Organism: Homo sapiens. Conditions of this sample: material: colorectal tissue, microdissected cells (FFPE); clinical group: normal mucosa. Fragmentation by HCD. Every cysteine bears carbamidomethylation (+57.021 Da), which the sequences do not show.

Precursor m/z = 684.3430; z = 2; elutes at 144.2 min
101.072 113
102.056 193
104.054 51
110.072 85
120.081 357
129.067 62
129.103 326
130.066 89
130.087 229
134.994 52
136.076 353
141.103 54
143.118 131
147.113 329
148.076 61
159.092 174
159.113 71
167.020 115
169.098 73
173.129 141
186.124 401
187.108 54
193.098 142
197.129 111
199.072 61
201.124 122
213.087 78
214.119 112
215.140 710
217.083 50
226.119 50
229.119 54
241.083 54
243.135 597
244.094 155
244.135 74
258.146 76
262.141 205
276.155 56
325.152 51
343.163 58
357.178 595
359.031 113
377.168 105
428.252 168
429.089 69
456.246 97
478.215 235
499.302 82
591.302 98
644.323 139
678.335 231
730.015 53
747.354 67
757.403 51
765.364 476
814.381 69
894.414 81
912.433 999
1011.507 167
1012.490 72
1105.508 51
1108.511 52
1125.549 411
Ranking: {"LENVFSSLTDDK": "99%"}
Elemental formula: C59H94N14O23; Theoretical neutral mass: 1366.6616 Da; Precursor error: +7.2 ppm; Explained intensity: 72%; Bond coverage: 10 of 11; Taxon: Homo sapiens; Neutral mass: 1366.671 Da
Fragment assignments:
* 102.056 = E immonium
* 120.081 = F immonium
* 129.103 = y1-H2O
* 130.087 = y1-NH3
* 147.113 = y1
* 173.129 = int(SL-CO)
* 186.124 = int(NV-CO)
* 199.072 = int(TD-H2O)
* 201.124 = int(SL)
* 214.119 = int(NV)
* 215.140 = a2
* 217.083 = int(TD)
* 243.135 = b2
* 244.094 = int(EN)
* 262.141 = y2
* 325.152 = int(ENV-H2O)
* 343.163 = int(ENV)
* 357.178 = b3
* 377.168 = y3
* 428.252 = a4
* 456.246 = b4
* 478.215 = y4
* 591.302 = y5
* 678.335 = y6
* 747.354 = y7-H2O
* 765.364 = y7
* 912.433 = y8
* 1011.507 = y9
* 1108.511 = y10-NH3
* 1125.549 = y10